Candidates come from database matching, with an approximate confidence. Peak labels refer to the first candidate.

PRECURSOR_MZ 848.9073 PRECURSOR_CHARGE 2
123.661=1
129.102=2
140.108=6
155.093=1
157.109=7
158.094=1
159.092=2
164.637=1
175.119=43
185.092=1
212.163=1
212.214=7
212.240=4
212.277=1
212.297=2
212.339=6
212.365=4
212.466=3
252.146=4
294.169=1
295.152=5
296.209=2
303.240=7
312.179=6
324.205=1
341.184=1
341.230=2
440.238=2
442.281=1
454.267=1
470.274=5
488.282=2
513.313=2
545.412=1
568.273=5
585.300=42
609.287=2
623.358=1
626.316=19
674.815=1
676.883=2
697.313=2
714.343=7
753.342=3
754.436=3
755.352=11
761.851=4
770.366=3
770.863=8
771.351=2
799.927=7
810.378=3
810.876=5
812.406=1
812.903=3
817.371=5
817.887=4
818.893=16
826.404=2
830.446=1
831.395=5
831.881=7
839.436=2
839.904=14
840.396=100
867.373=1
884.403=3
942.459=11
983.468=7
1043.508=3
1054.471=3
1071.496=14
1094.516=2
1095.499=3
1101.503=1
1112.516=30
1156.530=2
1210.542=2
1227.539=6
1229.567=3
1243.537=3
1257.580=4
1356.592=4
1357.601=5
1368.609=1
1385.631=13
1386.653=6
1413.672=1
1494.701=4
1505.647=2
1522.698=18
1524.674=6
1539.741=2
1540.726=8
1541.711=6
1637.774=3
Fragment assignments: 840.396 is p-NH3²⁺ | 175.119 is y1 | 585.300 is b4 | 1112.516 is y8 | 626.316 is y4 | 1522.698 is b11 | 1071.496 is b8 | 839.904 is p-H2O²⁺ | 1385.631 is b10 | 942.459 is b7 | 755.352 is y5 | 770.863 is y11²⁺ | 714.343 is b5 | 157.109 is y1-H2O | 983.468 is y7 | 1227.539 is y9 | 312.179 is y2 | 295.152 is y2-NH3 | 470.274 is b3 | 1357.601 is y10 M+1 | 568.273 is b4-NH3 | 1494.701 is a11 | 761.851 is b11²⁺ | 1356.592 is y10 | 1257.580 is b9 | 1043.508 is a8 | 884.403 is y6 | 753.342 is b11-NH3²⁺ | 1054.471 is b8-NH3 | 1095.499 is y8-NH3 | 341.230 is b2 | 1094.516 is y8-H2O | 697.313 is b5-NH3 | 159.092 is Imm-W | 609.287 is y4-NH3 | 440.238 is y3 | 1368.609 is b10-NH3 | 442.281 is a3 | 158.094 is y1-NH3 | 867.373 is y6-NH3 | 324.205 is b2-NH3 | 294.169 is y2-H2O
Peptide: RK(prop)EDEVEEWQHR
How sure: 0.90
Not ruled out: nothing close
Modified residues: propionylation on K2; Elemental formula: C72H109N23O25; Monoisotopic mass: 1695.7965 Da; Precursor mass error: +2.1 ppm; Cleavages seen: 11 of 11; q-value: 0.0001; Measured neutral mass: 1695.800 Da

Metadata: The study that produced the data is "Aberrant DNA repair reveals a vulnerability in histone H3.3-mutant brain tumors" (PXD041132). The sample was obtained from Homo sapiens. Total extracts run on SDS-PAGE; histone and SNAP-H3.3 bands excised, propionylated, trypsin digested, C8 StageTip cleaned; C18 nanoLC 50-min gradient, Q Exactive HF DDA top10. Sample details: strain: U2OS; material: cells (histone gel bands from total extract). Proteolysis was carried out with trypsin. Spectra from Q Exactive HF, fragmentation method HCD.